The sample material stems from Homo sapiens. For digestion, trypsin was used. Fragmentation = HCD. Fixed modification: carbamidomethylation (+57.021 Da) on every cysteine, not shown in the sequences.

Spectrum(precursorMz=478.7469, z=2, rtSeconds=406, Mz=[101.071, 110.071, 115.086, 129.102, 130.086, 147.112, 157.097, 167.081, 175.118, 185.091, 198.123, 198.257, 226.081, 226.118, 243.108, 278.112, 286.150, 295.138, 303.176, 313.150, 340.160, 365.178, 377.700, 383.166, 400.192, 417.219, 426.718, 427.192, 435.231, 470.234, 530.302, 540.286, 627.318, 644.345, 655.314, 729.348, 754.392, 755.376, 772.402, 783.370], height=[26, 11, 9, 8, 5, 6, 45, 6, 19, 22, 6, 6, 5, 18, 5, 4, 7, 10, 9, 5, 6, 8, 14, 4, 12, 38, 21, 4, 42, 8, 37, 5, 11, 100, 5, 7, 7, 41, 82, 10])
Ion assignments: Imm-Q 101.071, a2 157.097, b2-H2O 167.081, y1 175.118, b2 185.091, PQ-CO internal 198.123, PQ internal 226.118, QN internal 243.108, y2-NH3 286.150, b3-H2O 295.138, y2 303.176, b3 313.150, PQN internal 340.160, y3-NH3 400.192, y3 417.219, y7-NH3++ 426.718, b4 427.192, y7++ 435.231, parent-NH3++ 470.234, y4 530.302, y5-NH3 627.318, y5 644.345, y6-NH3 755.376, y6 772.402
Sequence: SPQNLNQR, 0.99
PTMs: none
Molecular formula: C38H65N15O14
Intensity explained: 84%
Bond coverage: 7 of 7
Precursor neutral mass: 955.479 Da